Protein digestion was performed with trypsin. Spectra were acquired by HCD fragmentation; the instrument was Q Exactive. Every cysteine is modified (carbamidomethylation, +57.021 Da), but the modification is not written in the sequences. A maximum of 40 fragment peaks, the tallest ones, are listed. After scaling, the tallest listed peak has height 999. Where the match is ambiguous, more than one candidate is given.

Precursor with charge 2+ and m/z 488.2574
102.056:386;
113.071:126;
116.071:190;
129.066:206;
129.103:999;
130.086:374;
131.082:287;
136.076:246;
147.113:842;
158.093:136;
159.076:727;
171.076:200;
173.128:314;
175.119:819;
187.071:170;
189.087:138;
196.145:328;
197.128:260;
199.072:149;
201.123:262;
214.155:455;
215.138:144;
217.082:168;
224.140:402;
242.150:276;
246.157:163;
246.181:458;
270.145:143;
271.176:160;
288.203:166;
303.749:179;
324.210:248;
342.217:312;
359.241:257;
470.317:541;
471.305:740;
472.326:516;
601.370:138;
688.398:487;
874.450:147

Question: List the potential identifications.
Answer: TGESEILAR
Probability correct: 99%
Close rivals: nothing close

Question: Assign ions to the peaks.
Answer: {"175.119": "y1", "246.157": "y2", "359.241": "y3", "472.326": "y4", "601.370": "y5", "688.398": "y6", "159.076": "b2", "158.093": "y1-NH3", "342.217": "y3-NH3", "131.082": "a2", "102.056": "immonium E"}